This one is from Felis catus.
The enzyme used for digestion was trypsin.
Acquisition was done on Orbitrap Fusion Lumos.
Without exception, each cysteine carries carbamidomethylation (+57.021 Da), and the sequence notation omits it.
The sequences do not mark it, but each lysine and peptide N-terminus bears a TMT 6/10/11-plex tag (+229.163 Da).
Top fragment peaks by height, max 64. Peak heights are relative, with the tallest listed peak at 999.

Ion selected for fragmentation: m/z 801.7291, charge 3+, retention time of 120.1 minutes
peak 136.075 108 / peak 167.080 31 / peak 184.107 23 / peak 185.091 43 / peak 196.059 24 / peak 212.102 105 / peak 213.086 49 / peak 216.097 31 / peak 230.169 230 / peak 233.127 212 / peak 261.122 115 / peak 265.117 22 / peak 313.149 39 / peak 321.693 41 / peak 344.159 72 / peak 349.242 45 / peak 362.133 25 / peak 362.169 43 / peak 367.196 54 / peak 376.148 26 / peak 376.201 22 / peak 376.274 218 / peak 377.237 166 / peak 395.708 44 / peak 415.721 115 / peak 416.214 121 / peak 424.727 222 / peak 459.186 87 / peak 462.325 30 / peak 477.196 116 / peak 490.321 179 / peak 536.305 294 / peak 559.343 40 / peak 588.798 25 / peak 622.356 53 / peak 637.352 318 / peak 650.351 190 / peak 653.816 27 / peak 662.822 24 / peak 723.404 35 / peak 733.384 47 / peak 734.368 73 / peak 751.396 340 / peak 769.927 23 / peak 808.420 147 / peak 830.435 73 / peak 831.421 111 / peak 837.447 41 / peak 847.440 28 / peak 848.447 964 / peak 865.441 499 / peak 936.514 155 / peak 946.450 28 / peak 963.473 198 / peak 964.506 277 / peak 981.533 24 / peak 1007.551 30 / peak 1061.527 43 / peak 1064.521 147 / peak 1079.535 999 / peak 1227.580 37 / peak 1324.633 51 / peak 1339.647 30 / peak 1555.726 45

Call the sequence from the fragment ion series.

Given a precursor m/z of 801.7291 and a charge of 3+, the neutral mass equals 2402.165 Da.

y series, C-terminal residue first, counted from water plus a proton (19.018):
y1 376.274: +357.256 = K(+229.16)
y2 536.305: +160.031 = C(+57.02)
y3 637.352: +101.047 = T
y5 848.447: +211.095 = a gap that could be N + P
y6 963.473: +115.026 = D
y7 1064.521: +101.048 = T
y8 1227.580: +163.059 = Y
y9 1324.633: +97.053 = P
Last y -> MH+ (whole peptide): 1078.54 = a stretch of undetermined residues

b series, read from the N-terminus, beginning at a proton (1.007):
b1 377.237: +376.230 = F with the terminal +229.16
b2 490.321: +113.084 = L/I
b3 650.351: +160.030 = C(+57.02)
b4 751.396: +101.045 = T
b5 808.420: +57.024 = G
b6 865.441: +57.021 = G
b7 964.506: +99.065 = V
b8 1079.535: +115.029 = D
b10 1339.647: +260.112 = a gap that could be L/I + M(+15.99), or P + Y
b12 1555.726: +216.079 = a gap that could be D + T, or E + S

Putting the steps together: FLCTGGVDPYTD(211.095 Da)TCK. This is not a full sequence. Any L could be I.

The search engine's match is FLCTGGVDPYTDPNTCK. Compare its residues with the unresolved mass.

The gap of 211.095 is PN, calculated 211.096.
The whole peptide comes to 2402.165 Da, against 2402.165 measured.

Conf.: 99%
Peaks accounted for:
* 376.27 = y1+
* 536.31 = y2+
* 637.35 = y3+
* 376.20 = y4++
* 848.45 = y5+
* 424.73 = y5++
* 963.47 = y6+
* 1064.52 = y7+
* 1227.58 = y8+
* 1324.63 = y9+
* 662.82 = y9++
* 377.24 = b1+
* 490.32 = b2+
* 650.35 = b3+
* 751.40 = b4+
* 808.42 = b5+
* 865.44 = b6+
* 964.51 = b7+
* 1079.54 = b8+
* 1339.65 = b10+
* 1555.73 = b12+
* 734.37 = y4-NH3+
* 367.20 = y4-H2O++
* 830.44 = y5-H2O+
* 831.42 = y5-NH3+
* 415.72 = y5-H2O++
* 416.21 = y5-NH3++
* 946.45 = y6-NH3+
* 653.82 = y9-H2O++
* 733.38 = b4-H2O+
* 1061.53 = b8-H2O+
* 349.24 = a1+
* 462.33 = a2+
* 622.36 = a3+
* 723.40 = a4+
* 837.45 = a6+
* 936.51 = a7+
* 184.11 = int(PN-CO)
* 185.09 = int(DP-CO)
* 212.10 = int(PN)
* 213.09 = int(DP)
* 216.10 = int(NT)
* 233.13 = int(PY-CO)
* 261.12 = int(PY)
* 265.12 = int(YT)
* 313.15 = int(PNT)
* 344.16 = int(PYT-H2O)
* 362.17 = int(PYT)
* 376.15 = int(DPY)
* 477.20 = int(DPYT)
* 136.08 = immonium Y
* 230.17 = cleaved tag